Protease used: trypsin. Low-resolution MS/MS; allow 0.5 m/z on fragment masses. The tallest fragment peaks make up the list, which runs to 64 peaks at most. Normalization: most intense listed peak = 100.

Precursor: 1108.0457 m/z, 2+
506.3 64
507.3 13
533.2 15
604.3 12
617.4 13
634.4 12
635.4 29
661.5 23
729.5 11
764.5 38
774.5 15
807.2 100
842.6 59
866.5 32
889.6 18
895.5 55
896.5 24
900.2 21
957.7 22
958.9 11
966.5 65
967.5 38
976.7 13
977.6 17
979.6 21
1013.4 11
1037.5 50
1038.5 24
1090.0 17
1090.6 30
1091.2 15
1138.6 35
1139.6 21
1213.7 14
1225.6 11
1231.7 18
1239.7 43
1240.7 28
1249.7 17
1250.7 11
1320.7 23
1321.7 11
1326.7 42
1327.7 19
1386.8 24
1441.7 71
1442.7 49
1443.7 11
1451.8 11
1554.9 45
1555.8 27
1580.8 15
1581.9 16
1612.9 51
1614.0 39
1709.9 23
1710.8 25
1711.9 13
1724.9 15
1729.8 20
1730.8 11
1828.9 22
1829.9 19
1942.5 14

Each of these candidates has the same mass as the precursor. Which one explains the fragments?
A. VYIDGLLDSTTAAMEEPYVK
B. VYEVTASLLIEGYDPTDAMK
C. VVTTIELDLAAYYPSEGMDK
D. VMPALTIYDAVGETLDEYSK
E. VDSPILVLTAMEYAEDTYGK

A, which is VYIDGLLDSTTAAMEEPYVK.

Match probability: 99%
Annotated peaks: 506.3 is y4, 635.4 is y5, 764.5 is y6, 895.5 is y7, 966.5 is y8, 1037.5 is y9, 1138.6 is y10, 1239.7 is y11, 1326.7 is y12, 1441.7 is y13, 1554.9 is y14, 1724.9 is y16, 661.5 is b6, 774.5 is b7, 889.6 is b8, 1249.7 is b12, 1320.7 is b13, 1451.8 is b14, 1580.8 is b15, 1709.9 is b16, 617.4 is y5-H2O, 1231.7 is b12-H2O, 507.3 is y4 13C, 896.5 is y7 13C, 967.5 is y8 13C, 1038.5 is y9 13C, 1139.6 is y10 13C, 1240.7 is y11 13C, 1250.7 is b12 13C, 1321.7 is b13 13C, 1327.7 is y12 13C, 1442.7 is y13 13C, 1555.8 is y14 13C, 1581.9 is b15 13C, 1710.8 is b16 13C